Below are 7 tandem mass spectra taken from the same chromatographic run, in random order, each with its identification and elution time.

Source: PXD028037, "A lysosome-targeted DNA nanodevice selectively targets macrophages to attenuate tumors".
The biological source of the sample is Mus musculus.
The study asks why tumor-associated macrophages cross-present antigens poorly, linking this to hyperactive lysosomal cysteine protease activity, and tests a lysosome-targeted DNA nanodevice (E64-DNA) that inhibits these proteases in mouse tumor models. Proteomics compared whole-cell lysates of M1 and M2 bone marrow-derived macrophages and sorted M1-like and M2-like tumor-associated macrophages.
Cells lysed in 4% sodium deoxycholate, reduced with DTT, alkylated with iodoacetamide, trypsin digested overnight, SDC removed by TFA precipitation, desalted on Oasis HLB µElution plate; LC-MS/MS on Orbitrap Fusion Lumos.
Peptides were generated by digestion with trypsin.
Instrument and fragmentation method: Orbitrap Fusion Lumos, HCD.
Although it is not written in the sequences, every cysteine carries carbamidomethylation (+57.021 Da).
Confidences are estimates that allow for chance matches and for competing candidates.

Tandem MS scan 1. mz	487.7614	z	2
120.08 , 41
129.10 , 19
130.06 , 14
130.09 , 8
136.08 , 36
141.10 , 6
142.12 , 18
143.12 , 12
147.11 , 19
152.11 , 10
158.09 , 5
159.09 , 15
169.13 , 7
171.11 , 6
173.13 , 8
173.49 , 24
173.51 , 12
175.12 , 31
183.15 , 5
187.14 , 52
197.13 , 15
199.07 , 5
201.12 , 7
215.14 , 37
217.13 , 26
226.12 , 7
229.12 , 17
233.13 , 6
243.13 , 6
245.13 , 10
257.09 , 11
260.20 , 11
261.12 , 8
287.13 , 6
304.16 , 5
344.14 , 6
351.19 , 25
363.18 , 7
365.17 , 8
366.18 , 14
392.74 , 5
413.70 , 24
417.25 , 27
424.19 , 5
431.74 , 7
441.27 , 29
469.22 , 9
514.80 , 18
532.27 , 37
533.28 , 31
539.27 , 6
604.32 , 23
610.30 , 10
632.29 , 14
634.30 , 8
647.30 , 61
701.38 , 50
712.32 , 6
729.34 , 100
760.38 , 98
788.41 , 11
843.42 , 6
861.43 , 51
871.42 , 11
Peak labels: 158.09 y1-NH3, 175.12 y1, 187.14 a2, 197.13 b2-H2O, 215.14 b2, 287.13 y2-NH3, 304.16 y2, 344.14 int(LDD), 417.25 y3, 532.27 y4, 647.30 y5, 760.38 y6, 843.42 y7-H2O, 861.43 y7
Ranked matches:
* LTLDDIER (secure)
RT: 87.6 min

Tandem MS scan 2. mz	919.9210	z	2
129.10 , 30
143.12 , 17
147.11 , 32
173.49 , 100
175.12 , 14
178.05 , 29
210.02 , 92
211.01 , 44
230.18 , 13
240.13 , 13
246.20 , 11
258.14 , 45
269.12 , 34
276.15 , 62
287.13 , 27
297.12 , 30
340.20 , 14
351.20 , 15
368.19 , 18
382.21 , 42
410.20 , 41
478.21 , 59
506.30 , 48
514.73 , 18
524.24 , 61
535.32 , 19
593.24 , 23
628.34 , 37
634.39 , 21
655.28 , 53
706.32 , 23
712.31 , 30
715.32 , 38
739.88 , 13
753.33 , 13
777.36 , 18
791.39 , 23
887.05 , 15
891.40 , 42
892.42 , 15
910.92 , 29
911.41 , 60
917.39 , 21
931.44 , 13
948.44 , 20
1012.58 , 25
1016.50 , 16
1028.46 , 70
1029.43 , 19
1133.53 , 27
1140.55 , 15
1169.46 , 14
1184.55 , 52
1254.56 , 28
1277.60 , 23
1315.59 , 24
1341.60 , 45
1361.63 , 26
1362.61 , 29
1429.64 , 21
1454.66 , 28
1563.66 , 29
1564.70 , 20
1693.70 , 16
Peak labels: 129.10 y1-H2O, 147.11 y1, 258.14 y2-H2O, 269.12 a4, 276.15 y2, 297.12 b4, 382.21 a5, 410.20 b5, 478.21 y4, 514.73 y9++, 524.24 b6, 593.24 y5, 655.28 b7, 706.32 y6, 712.31 b8, 715.32 y13++, 777.36 y7, 891.40 y8, 910.92 precursor-H2O++, 911.41 precursor-NH3++, 948.44 b10, 1028.46 y9, 1184.55 y11, 1315.59 y12, 1361.63 b14, 1429.64 y13, 1563.66 b16
Ranked matches:
* (-17.03)-QGAGLNMGVHNALDSDEK (secure)
RT: 94.1 min

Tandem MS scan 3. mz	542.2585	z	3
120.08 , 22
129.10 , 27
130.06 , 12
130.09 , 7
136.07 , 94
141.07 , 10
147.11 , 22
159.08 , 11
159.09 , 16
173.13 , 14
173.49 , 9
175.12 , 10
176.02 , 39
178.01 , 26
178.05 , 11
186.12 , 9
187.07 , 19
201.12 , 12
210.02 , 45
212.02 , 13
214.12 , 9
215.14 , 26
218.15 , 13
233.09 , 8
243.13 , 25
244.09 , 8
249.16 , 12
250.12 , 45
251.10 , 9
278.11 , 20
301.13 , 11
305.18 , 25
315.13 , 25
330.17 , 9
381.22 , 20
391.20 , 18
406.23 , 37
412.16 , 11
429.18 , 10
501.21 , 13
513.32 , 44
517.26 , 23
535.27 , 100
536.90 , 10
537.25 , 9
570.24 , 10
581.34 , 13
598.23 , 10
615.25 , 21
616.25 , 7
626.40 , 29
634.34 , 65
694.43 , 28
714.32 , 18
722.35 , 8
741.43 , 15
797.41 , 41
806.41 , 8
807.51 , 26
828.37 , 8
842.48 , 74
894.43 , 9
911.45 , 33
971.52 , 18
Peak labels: 129.10 y1-H2O, 130.09 y1-NH3, 136.07 Imm-Y, 147.11 y1, 159.08 a2, 159.09 Imm-W, 186.12 int(NV-CO), 187.07 b2, 201.12 y2-NH3, 214.12 int(NV), 218.15 y2, 244.09 int(DQ), 250.12 int(NY-CO), 278.11 int(NY), 305.18 y3, 315.13 b3, 330.17 int(VET), 406.23 y4, 501.21 b4, 517.26 y5-H2O, 535.27 y5, 598.23 b5-NH3, 615.25 b5, 634.34 y6, 714.32 b6, 797.41 y7, 828.37 b7, 894.43 y8-NH3, 911.45 y8
Ranked matches:
* ADQWNVNYVETSAK (secure)
Looks chimeric with: IETDLPQIR (2+, m/z 542.80): 175.12 y1, 243.13 b2, 513.32 y4, 626.40 y5, 741.43 y6, 842.48 y7
RT: 89.3 min

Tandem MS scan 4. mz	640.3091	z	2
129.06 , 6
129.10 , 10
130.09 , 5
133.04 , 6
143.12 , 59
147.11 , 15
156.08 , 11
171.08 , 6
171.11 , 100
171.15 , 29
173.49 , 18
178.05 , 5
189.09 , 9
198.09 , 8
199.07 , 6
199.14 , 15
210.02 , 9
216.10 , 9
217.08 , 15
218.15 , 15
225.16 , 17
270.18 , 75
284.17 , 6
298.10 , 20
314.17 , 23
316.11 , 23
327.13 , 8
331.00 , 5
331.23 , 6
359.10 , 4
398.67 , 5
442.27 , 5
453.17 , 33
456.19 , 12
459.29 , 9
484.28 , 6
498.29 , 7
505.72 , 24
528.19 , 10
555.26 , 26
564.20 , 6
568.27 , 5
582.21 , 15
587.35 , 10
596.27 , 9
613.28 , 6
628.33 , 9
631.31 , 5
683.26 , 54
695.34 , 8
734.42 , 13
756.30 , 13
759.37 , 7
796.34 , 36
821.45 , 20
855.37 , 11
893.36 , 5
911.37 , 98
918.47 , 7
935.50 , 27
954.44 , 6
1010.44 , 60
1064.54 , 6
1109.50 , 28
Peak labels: 133.04 Imm-C(cam), 143.12 a2, 156.08 y1, 171.11 b2, 171.15 int(VV-CO), 199.14 int(VV), 270.18 b3, 298.10 y2-H2O, 314.17 int(VVD), 316.11 y2, 398.67 y6++, 453.17 y3, 456.19 y7++, 484.28 b5, 505.72 y8++, 528.19 int(TEHC), 555.26 y9++, 564.20 y4-H2O, 582.21 y4, 631.31 precursor-H2O++, 683.26 y5, 796.34 y6, 893.36 y7-H2O, 911.37 y7, 1010.44 y8, 1109.50 y9
Ranked matches:
* AVVVDITEHCH (secure)
Looks chimeric with: GASENSFQQLAK (2+, m/z 640.32): 129.06 b2, 147.11 y1, 216.10 b3, 218.15 y2, 331.23 y3, 459.29 y4, 587.35 y5, 734.42 y6, 821.45 y7, 935.50 y8, 1064.54 y9
RT: 62.6 min

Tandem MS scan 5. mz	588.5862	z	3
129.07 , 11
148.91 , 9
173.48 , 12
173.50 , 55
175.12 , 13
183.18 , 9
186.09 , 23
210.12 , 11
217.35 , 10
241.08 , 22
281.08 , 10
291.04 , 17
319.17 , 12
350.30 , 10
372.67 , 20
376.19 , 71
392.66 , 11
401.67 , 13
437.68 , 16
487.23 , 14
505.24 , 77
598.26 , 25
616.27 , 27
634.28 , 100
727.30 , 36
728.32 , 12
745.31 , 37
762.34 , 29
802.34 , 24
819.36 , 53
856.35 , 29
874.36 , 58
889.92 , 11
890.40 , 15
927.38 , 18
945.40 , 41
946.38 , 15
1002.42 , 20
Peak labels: 129.07 int(AG), 175.12 y1, 186.09 int(GQ), 319.17 y3, 372.67 y7-H2O++, 376.19 y4, 401.67 y8-NH3++, 437.68 b8++, 487.23 b5, 505.24 y5, 598.26 b6-H2O, 616.27 b6, 634.28 y6, 727.30 b7-H2O, 745.31 b7, 762.34 y7, 802.34 y8-NH3, 819.36 y8, 856.35 b8-H2O, 874.36 b8, 890.40 y9, 927.38 b9-H2O, 945.40 b9, 1002.42 b10
Ranked matches:
* EGSRGEEEAGQEEGGSR (secure)
RT: 16.3 min

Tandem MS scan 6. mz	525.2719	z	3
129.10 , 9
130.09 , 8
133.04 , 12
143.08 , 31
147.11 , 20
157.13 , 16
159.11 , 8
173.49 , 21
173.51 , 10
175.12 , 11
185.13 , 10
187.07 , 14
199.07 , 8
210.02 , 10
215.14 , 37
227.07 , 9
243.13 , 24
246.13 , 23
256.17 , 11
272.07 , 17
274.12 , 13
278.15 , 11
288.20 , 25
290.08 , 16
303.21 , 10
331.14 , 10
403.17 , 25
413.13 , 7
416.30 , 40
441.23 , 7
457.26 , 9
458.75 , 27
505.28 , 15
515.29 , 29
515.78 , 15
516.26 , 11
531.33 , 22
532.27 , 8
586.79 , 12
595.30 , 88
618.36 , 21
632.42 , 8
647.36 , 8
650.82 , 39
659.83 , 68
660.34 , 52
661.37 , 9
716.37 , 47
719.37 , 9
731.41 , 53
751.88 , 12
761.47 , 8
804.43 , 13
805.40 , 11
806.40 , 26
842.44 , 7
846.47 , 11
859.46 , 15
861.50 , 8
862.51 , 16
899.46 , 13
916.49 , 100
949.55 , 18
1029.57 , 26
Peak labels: 129.10 y1-H2O, 130.09 y1-NH3, 133.04 Imm-C(cam), 143.08 b2, 147.11 y1, 157.13 int(AL-CO), 185.13 int(AL), 215.14 int(LE-CO), 243.13 int(LE), 246.13 int(CL-CO), 256.17 b3, 272.07 int(EC-H2O), 274.12 int(CL), 290.08 int(EC), 303.21 y2, 331.14 int(CLG), 403.17 int(LEC), 416.30 y3, 458.75 y8++, 515.29 y9++, 531.33 y4, 586.79 y10-NH3++, 595.30 y10++, 650.82 y11-H2O++, 659.83 y11++, 716.37 y12++, 731.41 y6, 751.88 y13++, 842.44 y7-NH3, 859.46 y7, 899.46 y8-NH3, 916.49 y8, 1029.57 y9
Ranked matches:
* AALECLGQAEDLRK (secure)
RT: 75.6 min

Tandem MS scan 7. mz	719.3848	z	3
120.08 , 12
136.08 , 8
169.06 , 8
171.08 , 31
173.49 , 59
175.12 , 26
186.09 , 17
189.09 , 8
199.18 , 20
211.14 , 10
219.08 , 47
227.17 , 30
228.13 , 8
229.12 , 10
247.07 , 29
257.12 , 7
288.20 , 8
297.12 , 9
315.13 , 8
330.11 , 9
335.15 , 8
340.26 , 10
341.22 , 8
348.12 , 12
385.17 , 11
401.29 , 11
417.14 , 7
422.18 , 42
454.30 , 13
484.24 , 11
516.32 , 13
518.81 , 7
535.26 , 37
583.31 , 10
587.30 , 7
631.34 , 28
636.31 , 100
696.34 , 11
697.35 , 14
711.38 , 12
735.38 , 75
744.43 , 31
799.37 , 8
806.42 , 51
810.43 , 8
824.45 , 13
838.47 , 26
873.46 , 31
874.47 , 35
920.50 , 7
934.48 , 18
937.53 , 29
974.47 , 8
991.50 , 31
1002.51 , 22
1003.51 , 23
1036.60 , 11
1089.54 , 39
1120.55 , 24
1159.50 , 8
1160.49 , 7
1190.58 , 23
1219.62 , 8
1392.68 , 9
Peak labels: 175.12 y1, 186.09 int(GQ), 199.18 a2, 227.17 b2, 228.13 int(IN), 229.12 int(EV), 257.12 int(GQA), 297.12 int(EGQ-H2O), 315.13 int(EGQ), 335.15 y2, 340.26 b3, 341.22 int(LIN), 385.17 int(PSAE), 422.18 y3, 454.30 b4, 484.24 int(PSAEV), 535.26 y4, 583.31 int(PSAEVV), 636.31 y5, 735.38 y6, 806.42 y7, 838.47 b8, 920.50 b9-NH3, 934.48 y8, 937.53 b9, 974.47 y9-NH3, 991.50 y9, 1036.60 b10, 1120.55 y10, 1219.62 y11
Ranked matches:
* LLINPSAEVVEGQAVTLSCR (secure)
RT: 137.5 min